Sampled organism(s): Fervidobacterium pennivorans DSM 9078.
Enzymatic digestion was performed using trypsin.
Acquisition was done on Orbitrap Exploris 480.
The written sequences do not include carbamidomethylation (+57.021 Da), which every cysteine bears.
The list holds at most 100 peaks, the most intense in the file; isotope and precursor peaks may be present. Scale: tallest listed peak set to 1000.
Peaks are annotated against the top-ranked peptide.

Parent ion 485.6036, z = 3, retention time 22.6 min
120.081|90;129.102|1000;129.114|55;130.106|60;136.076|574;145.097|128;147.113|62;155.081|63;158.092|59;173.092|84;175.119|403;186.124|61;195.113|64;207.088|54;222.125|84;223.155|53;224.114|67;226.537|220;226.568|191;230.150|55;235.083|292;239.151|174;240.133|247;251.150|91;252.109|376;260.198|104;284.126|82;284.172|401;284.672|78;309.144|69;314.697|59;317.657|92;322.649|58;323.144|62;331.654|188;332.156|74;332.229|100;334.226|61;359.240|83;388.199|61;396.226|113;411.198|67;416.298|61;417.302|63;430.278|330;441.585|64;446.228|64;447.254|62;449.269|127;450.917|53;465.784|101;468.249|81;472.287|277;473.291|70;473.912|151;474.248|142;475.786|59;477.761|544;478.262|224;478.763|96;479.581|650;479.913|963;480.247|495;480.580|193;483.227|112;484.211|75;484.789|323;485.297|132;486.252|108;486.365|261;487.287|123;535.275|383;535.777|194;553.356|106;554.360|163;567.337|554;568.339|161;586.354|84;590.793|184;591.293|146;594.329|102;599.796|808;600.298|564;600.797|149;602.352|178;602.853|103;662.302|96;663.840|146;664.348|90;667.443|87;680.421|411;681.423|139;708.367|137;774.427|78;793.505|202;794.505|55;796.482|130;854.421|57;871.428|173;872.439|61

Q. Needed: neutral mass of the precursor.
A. Mass (neutral) 1453.789 Da, computed as (m/z − 1.00728) × 3.

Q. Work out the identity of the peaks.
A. 175.119: y1 +R, 359.240: y3 +AL, 430.278: y4 +A, 567.337: y5 +H, 284.172: y5^2, 680.421: y6 +L, 793.505: y7 +L, 465.784: y8^2 +H, 602.352: y11^2 +TAT, 252.109: b2 +NH, 662.302: b6, 331.654: b6^2, 388.199: b7^2 +L, 158.092: y1-NH3, 235.083: b2-NH3, 322.649: b6-H2O^2, 323.144: b6-NH3^2, 224.114: a2, 411.198: internal HTAT, 129.114: immonium R, 284.672: y5^2 iso1, 332.156: b6^2 iso1, 568.339: y5 iso1, 602.853: y11^2 iso1, 681.423: y6 iso1, 794.505: y7 iso1

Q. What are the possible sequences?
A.
1. NHTATHLLHAALR [99%]

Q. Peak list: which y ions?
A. y1, y3, y4, y5, y6, y7, y8 and y11.

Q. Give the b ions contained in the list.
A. b2, b6 and b7.

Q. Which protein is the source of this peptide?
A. Alanine--tRNA ligase (alaS, H9U9P0), residues 557 to 569.